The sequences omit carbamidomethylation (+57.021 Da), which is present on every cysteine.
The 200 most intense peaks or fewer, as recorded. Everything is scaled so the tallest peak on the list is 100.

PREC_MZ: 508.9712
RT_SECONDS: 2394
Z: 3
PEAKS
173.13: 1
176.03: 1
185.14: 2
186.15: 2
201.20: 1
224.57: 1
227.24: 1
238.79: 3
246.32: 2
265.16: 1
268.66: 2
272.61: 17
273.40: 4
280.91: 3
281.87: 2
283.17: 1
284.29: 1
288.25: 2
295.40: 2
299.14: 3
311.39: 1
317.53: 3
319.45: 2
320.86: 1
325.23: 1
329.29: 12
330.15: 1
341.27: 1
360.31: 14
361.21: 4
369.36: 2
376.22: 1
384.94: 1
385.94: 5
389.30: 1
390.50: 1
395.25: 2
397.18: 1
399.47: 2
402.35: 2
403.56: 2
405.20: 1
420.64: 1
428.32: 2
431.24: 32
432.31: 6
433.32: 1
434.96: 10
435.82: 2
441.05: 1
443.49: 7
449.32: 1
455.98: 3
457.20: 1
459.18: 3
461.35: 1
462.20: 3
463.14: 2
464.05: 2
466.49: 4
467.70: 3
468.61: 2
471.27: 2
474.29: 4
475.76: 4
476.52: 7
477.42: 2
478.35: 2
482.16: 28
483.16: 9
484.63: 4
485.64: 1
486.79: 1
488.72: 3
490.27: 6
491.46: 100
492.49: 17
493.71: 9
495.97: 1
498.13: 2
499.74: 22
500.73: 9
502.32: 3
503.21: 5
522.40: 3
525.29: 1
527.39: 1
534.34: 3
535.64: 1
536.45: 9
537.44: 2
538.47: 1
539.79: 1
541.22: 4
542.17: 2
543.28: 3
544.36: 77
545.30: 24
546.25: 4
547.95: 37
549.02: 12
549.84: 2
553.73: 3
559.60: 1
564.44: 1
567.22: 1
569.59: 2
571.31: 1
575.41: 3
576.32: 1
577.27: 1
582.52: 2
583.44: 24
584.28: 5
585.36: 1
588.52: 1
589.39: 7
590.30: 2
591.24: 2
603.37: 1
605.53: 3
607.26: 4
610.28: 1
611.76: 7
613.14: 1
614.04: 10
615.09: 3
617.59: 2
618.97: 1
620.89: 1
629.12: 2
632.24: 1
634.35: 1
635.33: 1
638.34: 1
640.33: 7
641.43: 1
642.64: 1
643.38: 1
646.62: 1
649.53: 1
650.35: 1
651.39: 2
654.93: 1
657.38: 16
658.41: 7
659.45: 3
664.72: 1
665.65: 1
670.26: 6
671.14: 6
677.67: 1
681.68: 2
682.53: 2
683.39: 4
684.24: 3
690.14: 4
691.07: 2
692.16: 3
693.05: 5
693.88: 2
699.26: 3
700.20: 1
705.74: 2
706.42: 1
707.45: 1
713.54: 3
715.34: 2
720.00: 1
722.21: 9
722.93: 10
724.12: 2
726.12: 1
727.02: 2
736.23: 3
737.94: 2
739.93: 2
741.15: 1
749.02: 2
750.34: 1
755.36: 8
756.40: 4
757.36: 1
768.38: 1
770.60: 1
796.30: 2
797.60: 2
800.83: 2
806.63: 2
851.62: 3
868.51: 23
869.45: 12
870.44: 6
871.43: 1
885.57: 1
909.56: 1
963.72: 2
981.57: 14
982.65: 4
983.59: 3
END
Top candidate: ANIEIVDLIIANVK - high
Modified residues: none; Chemical formula: C69H121N17O21; Theoretical neutral mass: 1523.8923 Da; Explained intensity: 49%; Cleavages seen: 7 of 13; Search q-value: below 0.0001
What each peak is: y3 = 360.31, y4 = 431.24, y5 = 544.36, y5(2+) = 272.61, y6 = 657.38, y6(2+) = 329.29, y11(2+) = 614.04, b3 = 299.14, b5 = 541.22, b7 = 755.36, b8 = 868.51, b9 = 981.57, b9(2+) = 491.46, b10(2+) = 547.95, b11(2+) = 583.44, b8(2+) or y8-NH3(2+) = 434.96, y3+i = 361.21, y4+i = 432.31, b5+i = 542.17, y5+i = 545.30, y6+i = 658.41, b7+i = 756.40, b8+i = 869.45, b9+i = 982.65

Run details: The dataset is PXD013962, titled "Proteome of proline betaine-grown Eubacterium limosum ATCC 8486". Sample organism: Eubacterium limosum. Enzyme: trypsin. Instrument for these spectra: Orbitrap Fusion. Low-resolution MS/MS; allow 0.5 m/z on fragment masses.